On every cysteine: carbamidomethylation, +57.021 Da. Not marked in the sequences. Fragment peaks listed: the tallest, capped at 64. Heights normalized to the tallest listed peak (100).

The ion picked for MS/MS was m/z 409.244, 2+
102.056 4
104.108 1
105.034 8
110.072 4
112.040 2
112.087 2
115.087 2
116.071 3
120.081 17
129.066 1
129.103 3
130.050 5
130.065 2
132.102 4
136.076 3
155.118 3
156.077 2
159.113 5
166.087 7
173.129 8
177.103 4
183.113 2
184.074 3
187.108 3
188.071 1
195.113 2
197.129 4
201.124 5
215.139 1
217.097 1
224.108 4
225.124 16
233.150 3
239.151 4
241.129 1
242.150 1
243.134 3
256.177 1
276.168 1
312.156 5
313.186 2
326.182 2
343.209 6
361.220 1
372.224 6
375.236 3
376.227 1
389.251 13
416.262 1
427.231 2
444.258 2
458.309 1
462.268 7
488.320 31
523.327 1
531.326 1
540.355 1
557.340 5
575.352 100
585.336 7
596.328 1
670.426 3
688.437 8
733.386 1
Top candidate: (+42.01)-SLSVRTL
Certainty: 0.99
Elemental formula: C35H64N10O12
Theoretical neutral mass: 816.4705 Da
Intensity explained: 68%
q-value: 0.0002
Observed mass: 816.473 Da
Assigned peaks:
a1 102.056
immonium R-NH3 112.087
b1 130.050
y1 132.102
int. SV-CO 159.113
int. LS-CO 173.129
int. LS-H2O 183.113
int. SV 187.108
int. LS 201.124
a2 215.139
b2-H2O 225.124
y2 233.150
b2 243.134
int. VR 256.177
b3-H2O 312.156
int. SVR 343.209
y3-NH3 372.224
y3 389.251
int. SVRT 444.258
y4 488.320
y5-H2O 557.340
y5 575.352
b5 585.336
y6-H2O 670.426
y6 688.437

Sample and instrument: Sample from Macrostomum lignano. Sample conditions: strain: DV1; material: tail tissue; extract: deglycosylated. Digestion: Lys-N. Note that the data were acquired on Q Exactive with HCD fragmentation.